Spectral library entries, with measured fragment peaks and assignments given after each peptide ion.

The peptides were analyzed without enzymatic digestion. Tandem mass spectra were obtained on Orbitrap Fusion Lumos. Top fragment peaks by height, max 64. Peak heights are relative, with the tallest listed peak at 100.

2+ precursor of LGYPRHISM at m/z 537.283
(104.052 2) (immonium M)
(110.071 4) (immonium H)
(120.080 5)
(122.080 4)
(129.102 27)
(136.075 53) (immonium Y)
(143.117 2) (a2+)
(150.057 6) (y1+)
(171.112 4) (b2+)
(182.080 3)
(187.107 19)
(193.096 2)
(201.122 5) (internal-IS)
(219.148 3)
(226.153 2)
(237.090 18) (y2+)
(240.133 2)
(240.169 2)
(251.148 4) (internal-HI)
(257.159 2)
(263.138 6)
(267.133 3)
(296.170 5)
(300.061 3)
(321.106 3)
(334.174 5) (b3+)
(348.699 6)
(366.229 2)
(398.684 3)
(419.237 9) (b7++)
(420.147 3)
(449.878 2)
(451.791 3)
(452.228 7) (y7++)
(471.761 4)
(506.545 2)
(515.743 3)
(528.275 4) (prec-H2O++)
(577.173 3)
(579.637 3)
(584.296 3)
(587.328 6) (b5+)
(591.334 4) (internal-PRHIS)
(641.378 4)
(643.333 5) (y5+)
(657.346 3)
(664.376 4)
(677.894 3)
(686.698 3)
(696.394 11) (a6+)
(724.386 78) (b6+)
(729.286 5)
(740.384 100) (y6+)
(754.400 4)
(809.477 38) (a7+)
(837.471 19) (b7+)
(887.509 8)
(888.524 5)
(903.447 8) (y7+)
(906.490 8) (b8-H2O+)
(924.498 32) (b8+)
(960.468 68) (y8+)
(1072.625 6)
(1073.541 47)
Match probability: 0.99